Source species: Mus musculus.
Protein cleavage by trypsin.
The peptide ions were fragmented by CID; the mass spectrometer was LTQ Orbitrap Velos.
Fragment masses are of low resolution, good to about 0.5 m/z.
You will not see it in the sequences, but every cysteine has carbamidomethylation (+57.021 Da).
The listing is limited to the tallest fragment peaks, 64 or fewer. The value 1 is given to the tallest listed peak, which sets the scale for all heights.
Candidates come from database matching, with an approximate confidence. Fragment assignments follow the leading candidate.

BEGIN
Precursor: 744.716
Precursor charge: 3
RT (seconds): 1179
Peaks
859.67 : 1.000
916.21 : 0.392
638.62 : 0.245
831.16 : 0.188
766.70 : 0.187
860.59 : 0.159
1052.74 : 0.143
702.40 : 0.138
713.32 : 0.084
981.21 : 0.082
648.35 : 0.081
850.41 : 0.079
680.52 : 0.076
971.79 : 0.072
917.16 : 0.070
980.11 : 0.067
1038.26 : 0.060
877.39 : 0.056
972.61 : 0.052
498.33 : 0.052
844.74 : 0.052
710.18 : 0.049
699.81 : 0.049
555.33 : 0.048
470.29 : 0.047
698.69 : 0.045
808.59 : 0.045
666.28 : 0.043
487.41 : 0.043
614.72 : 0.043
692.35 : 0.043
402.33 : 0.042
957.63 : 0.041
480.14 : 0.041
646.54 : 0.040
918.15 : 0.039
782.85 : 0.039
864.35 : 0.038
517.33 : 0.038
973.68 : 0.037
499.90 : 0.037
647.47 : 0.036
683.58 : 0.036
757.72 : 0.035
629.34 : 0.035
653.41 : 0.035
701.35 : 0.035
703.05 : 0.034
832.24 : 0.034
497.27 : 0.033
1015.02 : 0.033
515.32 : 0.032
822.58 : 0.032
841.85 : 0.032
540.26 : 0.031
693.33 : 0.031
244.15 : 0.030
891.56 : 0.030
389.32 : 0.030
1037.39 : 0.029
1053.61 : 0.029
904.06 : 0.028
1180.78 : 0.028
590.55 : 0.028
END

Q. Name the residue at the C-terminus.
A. The residue is lysine (K).

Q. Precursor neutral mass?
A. Using (m/z − 1.00728) × 3, the mass is 2231.126 Da.

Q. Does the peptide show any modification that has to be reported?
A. Yes, the peptide has a heavy SILAC label on R11 and a heavy SILAC label on K21.

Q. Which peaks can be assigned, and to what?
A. 402.33: b4, 497.27: b5-H2O, 638.62: y12²⁺, 701.35: b7, 702.40: y13²⁺, 713.32: b13²⁺, 766.70: y14²⁺, 831.16: y15²⁺, 859.67: y16²⁺, 916.21: y17²⁺, 957.63: b9, 980.11: y18²⁺, 981.21: b19-H2O²⁺, 1052.74: y10, 1053.61: y10+i

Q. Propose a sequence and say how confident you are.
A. ASDQLGEQQGR(+10)PFSSTHAAVK(+8)
Confidence: very high
Not ruled out: -

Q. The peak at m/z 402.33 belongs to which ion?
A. Ion b4 is the peak at m/z 402.33: the first 4 residues (ASDQ), charge 1+.

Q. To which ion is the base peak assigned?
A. At m/z 859.67: y16²⁺, corresponding to the last 16 residues (GEQQGRPFSSTHAAVK), charge 2+.

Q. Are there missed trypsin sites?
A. No, none.